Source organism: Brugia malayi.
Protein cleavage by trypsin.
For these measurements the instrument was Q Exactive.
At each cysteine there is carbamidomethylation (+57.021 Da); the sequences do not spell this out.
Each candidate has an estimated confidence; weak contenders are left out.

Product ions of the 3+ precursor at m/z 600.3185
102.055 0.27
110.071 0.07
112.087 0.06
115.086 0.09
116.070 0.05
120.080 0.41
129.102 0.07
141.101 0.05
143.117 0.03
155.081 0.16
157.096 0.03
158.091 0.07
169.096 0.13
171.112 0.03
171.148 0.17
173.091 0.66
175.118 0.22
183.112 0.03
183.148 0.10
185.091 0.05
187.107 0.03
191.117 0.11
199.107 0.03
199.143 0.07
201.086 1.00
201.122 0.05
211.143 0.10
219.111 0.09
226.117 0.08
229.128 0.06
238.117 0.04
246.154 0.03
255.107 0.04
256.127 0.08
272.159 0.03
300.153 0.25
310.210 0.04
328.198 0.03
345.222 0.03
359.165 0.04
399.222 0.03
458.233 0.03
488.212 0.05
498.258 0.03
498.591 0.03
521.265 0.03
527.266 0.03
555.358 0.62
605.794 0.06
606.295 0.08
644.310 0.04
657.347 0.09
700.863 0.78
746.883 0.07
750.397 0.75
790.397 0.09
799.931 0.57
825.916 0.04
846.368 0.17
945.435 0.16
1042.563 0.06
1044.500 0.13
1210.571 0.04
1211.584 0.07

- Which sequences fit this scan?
  AEVVSDRPQFDPIVAR
Probability correct: 99%

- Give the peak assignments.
  102.055  imm. E
112.087  imm. R-NH3
120.080  imm. F
143.117  int. VA-CO
158.091  y(1)-NH3
169.096  int. VS-H2O
171.112  int. VA
171.148  int. VV-CO
173.091  a(2)
175.118  y(1)
183.148  int. PI-CO
187.107  int. VS
199.143  int. VV
201.086  b(2)
211.143  int. PI
226.117  int. PQ
229.128  y(2)-NH3
246.154  y(2)
272.159  a(3)
300.153  b(3)
310.210  int. PIV
328.198  y(3)-NH3
345.222  y(3)
359.165  int. SDR
399.222  b(4)
458.233  int. VSDR
488.212  int. PQFD
555.358  y(5)
657.347  y(11)++
700.863  y(12)++
750.397  y(13)++
799.931  y(14)++
1042.563  y(9)

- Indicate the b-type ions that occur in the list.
  b2, b3 and b4.

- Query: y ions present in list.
  y1, y2, y3, y5, y9, y11, y12, y13 and y14.

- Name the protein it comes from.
  Succinate dehydrogenase [ubiquinone] cytochrome b small subunit (bma-sdhd-1, A0A0I9N5R9), residues 44 to 59.

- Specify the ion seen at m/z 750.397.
  At m/z 750.397 the ion is y(13)++, which denotes the last 13 residues (VSDRPQFDPIVAR), charge 2+.